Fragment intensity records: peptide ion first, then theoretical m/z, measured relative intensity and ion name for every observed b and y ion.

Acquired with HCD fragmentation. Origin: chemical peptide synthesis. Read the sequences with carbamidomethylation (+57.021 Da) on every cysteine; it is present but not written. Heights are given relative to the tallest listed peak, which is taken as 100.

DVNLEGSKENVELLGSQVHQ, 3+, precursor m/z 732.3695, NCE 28
147.076: 72.2 [y1+]
215.103: 16.7 [b2+]
284.135: 33.3 [y2+]
329.146: 38.9 [b3+]
383.204: 11.1 [y3+]
442.230: 16.7 [b4+]
543.757: 11.1 [b10++]
571.272: 11.1 [b5+]
593.291: 16.7 [b11++]
598.294: 22.2 [y5+]
655.316: 100.0 [y6+]
657.812: 22.2 [b12++]
714.354: 16.7 [b13++]
715.326: 5.6 [b7+]
768.400: 44.4 [y7+]
812.918: 11.1 [y15++]
877.439: 16.7 [y16++]
881.484: 33.3 [y8+]
933.981: 11.1 [y17++]
972.463: 5.6 [b9+]
991.003: 11.1 [y18++]
1010.527: 16.7 [y9+]
1025.016: 5.6 [b19++]
1086.506: 16.7 [b10+]
1185.575: 5.6 [b11+]
1314.617: 11.1 [b12+]

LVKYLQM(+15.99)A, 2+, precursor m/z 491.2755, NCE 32
213.160: 54.0 [b2+]
237.090: 76.0 [y2+]
341.255: 6.0 [b3+]
365.149: 25.0 [y3+]
373.234: 17.0 [b6++]
446.752: 6.0 [b7++]
478.233: 9.0 [y4+]
504.318: 25.0 [b4+]
641.296: 8.0 [y5+]
745.461: 26.0 [b6+]
769.391: 100.0 [y6+]
868.460: 23.0 [y7+]

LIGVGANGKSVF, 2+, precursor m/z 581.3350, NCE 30
166.086: 47.0 [y1+]
227.175: 85.0 [b2+]
265.155: 7.0 [y2+]
284.197: 80.0 [b3+]
383.265: 11.0 [b4+]
390.206: 1.0 [y8++]
439.740: 4.0 [y9++]
449.261: 4.0 [b10++]
468.251: 6.0 [y10++]
480.282: 6.0 [y4+]
511.324: 1.0 [b6+]
524.793: 6.0 [y11++]
537.303: 15.0 [y5+]
651.346: 17.0 [y6+]
722.383: 11.0 [y7+]
779.405: 83.0 [y8+]
810.483: 3.0 [b9+]
878.473: 10.0 [y9+]
897.515: 12.0 [b10+]
935.495: 100.0 [y10+]
996.584: 8.0 [b11+]
1048.579: 5.0 [y11+]

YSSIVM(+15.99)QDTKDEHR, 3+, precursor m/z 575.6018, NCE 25
175.119: 2.0 [y1+]
251.103: 25.0 [b2+]
312.178: 4.0 [y2+]
338.135: 3.0 [b3+]
393.199: 6.0 [y6++]
441.220: 2.0 [y3+]
451.219: 2.0 [b4+]
514.741: 3.0 [y8++]
556.247: 2.0 [y4+]
588.259: 13.0 [y9++]
637.793: 47.0 [y10++]
694.335: 18.0 [y11++]
737.851: 100.0 [y12++]
781.367: 56.0 [y13++]
785.390: 2.0 [y6+]

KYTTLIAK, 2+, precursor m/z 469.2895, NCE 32
147.113: 47.5 [y1+]
218.150: 67.8 [y2+]
292.166: 13.6 [b2+]
331.234: 25.4 [y3+]
393.213: 3.4 [b3+]
405.242: 3.4 [y7++]
444.318: 10.2 [y4+]
494.261: 5.1 [b4+]
545.366: 20.3 [y5+]
607.345: 28.8 [b5+]
646.413: 93.2 [y6+]
720.429: 13.6 [b6+]
791.466: 15.3 [b7+]
809.477: 100.0 [y7+]

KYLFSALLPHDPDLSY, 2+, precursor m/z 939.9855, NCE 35
182.081: 26.4 [y1+]
269.113: 19.4 [y2+]
292.166: 23.6 [b2+]
382.197: 4.2 [y3+]
405.250: 29.2 [b3+]
552.318: 20.8 [b4+]
585.837: 4.2 [b10++]
594.277: 44.4 [y5+]
639.350: 6.9 [b5+]
643.351: 13.9 [b11++]
709.304: 9.7 [y6+]
710.387: 18.1 [b6+]
749.390: 19.4 [b13++]
823.471: 30.5 [b7+]
846.363: 19.4 [y7+]
936.555: 45.8 [b8+]
943.416: 100.0 [y8+]
1056.500: 13.9 [y9+]
1169.584: 6.9 [y10+]
1170.667: 9.7 [b10+]
1240.621: 4.2 [y11+]
1285.694: 6.9 [b11+]
1327.653: 9.7 [y12+]

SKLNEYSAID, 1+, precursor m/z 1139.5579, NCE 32
216.134: 98.8 [b2+]
247.129: 18.3 [y2+]
329.218: 47.6 [b3+]
443.261: 72.0 [b4+]
572.304: 100.0 [b5+]
735.367: 89.0 [b6+]
822.399: 43.9 [b7+]
893.436: 89.0 [b8+]
1006.520: 56.1 [b9+]